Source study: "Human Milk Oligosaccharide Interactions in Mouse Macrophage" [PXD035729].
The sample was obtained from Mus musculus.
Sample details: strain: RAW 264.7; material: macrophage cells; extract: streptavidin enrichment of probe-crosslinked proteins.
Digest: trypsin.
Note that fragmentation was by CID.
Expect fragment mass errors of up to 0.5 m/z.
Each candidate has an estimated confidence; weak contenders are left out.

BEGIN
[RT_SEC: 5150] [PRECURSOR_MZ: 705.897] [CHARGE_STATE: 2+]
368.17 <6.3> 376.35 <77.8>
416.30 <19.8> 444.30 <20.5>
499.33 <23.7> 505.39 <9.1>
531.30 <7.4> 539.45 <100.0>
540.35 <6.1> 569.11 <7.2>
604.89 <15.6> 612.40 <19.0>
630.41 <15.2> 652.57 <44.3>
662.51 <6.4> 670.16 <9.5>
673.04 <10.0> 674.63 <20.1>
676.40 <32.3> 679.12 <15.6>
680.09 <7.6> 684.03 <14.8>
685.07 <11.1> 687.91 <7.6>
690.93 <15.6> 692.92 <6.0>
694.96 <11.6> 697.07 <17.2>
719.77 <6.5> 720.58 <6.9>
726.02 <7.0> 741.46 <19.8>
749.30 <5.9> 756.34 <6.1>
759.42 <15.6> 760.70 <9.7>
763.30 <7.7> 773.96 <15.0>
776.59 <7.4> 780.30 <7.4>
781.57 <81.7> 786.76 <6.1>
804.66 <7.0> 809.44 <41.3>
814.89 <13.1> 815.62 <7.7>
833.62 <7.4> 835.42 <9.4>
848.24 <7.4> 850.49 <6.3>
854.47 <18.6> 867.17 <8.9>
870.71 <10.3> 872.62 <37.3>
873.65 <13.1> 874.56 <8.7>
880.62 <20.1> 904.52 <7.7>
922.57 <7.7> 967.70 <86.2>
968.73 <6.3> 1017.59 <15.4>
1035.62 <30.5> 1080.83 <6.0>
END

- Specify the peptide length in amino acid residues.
  Residue count: 11.

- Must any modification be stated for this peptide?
  Yes, it has a TMT 6/10/11-plex tag on K11.

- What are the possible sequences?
  MAAGISVELYK(tmt) (confidence 99%)

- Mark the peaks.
  376.35 y1 | 416.30 a5 | 444.30 b5 | 531.30 b6 | 539.45 y2 | 540.35 y2 iso1 | 604.89 y9 2+ | 612.40 b7-H2O | 630.41 b7 | 652.57 y3 | 697.07 p-H2O 2+ | 741.46 b8-H2O | 759.42 b8 | 781.57 y4 | 854.47 b9-H2O | 872.62 b9 | 873.65 b9 iso1 | 880.62 y5 | 967.70 y6 | 968.73 y6 iso1 | 1017.59 b10-H2O | 1035.62 b10 | 1080.83 y7